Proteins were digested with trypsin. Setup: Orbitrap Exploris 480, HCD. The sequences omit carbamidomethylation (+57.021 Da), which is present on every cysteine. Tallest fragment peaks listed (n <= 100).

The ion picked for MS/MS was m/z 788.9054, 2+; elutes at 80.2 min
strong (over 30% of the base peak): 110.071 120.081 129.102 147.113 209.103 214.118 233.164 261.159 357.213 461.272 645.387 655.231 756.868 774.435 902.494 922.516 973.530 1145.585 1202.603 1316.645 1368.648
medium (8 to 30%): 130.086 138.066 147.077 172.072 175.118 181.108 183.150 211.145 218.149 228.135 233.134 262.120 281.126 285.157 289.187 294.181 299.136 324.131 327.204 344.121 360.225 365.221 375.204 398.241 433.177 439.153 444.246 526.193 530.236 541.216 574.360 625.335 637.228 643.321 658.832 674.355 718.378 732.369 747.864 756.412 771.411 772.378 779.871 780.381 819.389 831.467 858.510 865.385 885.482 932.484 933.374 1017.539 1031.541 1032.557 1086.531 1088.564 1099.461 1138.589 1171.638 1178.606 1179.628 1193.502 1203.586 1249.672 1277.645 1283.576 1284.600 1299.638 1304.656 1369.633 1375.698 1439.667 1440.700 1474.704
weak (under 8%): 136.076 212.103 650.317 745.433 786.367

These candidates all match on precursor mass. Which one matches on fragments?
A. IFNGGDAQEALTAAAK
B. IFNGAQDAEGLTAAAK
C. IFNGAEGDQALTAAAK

Final answer: A, IFNGGDAQEALTAAAK. Looking at matched b and y ions, we get 18 for A, 14 for B and 14 for C.

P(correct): 99%
Marked peaks: 120.081 = imm(F), 129.102 = y1-H2O, 130.086 = y1-NH3, 147.113 = y1, 214.118 = int. AAA, 218.149 = y2, 233.164 = a2, 261.159 = b2, 289.187 = y3, 344.121 = int. NGGD, 357.213 = int. ALTA, 360.225 = y4, 375.204 = b3, 444.246 = y5-NH3, 461.272 = y5, 574.360 = y6, 645.387 = y7, 650.317 = y14-NH3²⁺, 658.832 = y14²⁺, 732.369 = y15²⁺, 774.435 = y8, 780.381 = precursor-NH3²⁺, 885.482 = y9-NH3, 902.494 = y9, 973.530 = y10, 1088.564 = y11, 1145.585 = y12, 1202.603 = y13, 1299.638 = y14-NH3, 1316.645 = y14
Probably co-isolated: HADDSEPLSM(+15.99)LAFK, charge 2, m/z 788.87; its peaks: 209.103 = b2, 294.181 = y2, 324.131 = b3, 365.221 = y3, 526.193 = b5, 625.335 = y5, 655.231 = b6, 1138.589 = y10, 1439.667 = y13